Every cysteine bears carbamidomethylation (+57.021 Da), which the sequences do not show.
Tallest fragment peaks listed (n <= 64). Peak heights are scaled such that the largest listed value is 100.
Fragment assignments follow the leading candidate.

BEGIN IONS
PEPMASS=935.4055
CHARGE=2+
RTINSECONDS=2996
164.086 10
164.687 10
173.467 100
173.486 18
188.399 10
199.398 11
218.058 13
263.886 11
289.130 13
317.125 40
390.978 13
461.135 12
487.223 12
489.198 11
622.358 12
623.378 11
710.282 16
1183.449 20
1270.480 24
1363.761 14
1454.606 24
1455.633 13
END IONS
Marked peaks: 710.282 y7, 1183.449 y12, 1270.480 y13, 1454.606 y15, 218.058 b2, 317.125 b3, 487.223 b5, 289.130 a3
First choice: CGVVALSGQCGAMGGSCAK
Confidence: very likely, 90%
Mods: only the fixed ones
Calculated monoisotopic mass: 1868.8001 Da
Explained intensity: 39%
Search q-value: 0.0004
Stretches of unproven order: C1-G2, G8-A12, M13-K19

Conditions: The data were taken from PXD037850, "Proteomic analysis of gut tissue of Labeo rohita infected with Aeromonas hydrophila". Sample from Labeo rohita. Experimental condition: material: intestine tissue; treatment: vehicle (PBS injection); time: 48 hours post infection. Proteolytic enzyme: trypsin. Tandem mass spectra were obtained on Orbitrap Fusion by means of HCD fragmentation.